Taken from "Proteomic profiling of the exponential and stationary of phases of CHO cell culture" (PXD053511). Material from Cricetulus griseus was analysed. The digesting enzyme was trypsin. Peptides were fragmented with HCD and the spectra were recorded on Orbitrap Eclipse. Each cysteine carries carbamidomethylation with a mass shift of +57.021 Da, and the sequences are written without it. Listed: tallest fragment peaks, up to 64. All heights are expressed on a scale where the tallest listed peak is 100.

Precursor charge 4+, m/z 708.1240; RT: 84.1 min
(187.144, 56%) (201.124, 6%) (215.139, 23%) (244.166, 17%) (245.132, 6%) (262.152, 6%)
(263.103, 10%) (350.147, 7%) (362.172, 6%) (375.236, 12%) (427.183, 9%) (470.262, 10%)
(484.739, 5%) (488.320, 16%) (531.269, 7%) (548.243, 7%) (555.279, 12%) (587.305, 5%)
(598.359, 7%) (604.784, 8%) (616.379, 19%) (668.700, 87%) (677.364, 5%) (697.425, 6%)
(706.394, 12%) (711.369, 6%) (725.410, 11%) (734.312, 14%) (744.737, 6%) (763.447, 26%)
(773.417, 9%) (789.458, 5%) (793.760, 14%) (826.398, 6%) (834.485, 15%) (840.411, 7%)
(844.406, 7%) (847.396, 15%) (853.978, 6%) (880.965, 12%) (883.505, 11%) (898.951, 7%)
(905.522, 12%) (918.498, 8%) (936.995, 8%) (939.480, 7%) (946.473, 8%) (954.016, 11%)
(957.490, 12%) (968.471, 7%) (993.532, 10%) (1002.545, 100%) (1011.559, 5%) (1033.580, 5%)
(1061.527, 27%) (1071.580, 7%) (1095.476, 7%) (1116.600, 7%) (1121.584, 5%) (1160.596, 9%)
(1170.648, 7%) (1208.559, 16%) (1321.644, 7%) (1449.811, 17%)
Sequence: EQIKEDTLPEKDQIEQAAFQIISR (prob. 0.90)
Formula: C123H201N33O43; Calculated mass: 2828.4556 Da; Error: +4.0 ppm; Share of listed intensity explained: 21%; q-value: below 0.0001; Observed mass: 2828.467 Da
Ions assigned: y2 at 262.15, y3 at 375.24, y4 at 488.32, y5 at 616.38, y6 at 763.45, y7 at 834.49, y8 at 905.52, y9 at 1033.58, y16(2+) at 937.00, y17(2+) at 993.53, b7 at 844.41, b8 at 957.49, b15(2+) at 898.95, b7-H2O at 826.40, b8-H2O at 939.48, internal PEKDQI at 711.37
Probably mixed in: TILPHDPTADVFDIPAEEKPVEIQWVKPEPK/5 at m/z 708.58, with b2 at 215.14, y2 at 244.17, y4 at 470.26, y5 at 598.36, b6 at 677.36, y6 at 697.43, y7 at 883.51, y8 at 1011.56, b10 at 1061.53, b11 at 1160.60, y12 at 1449.81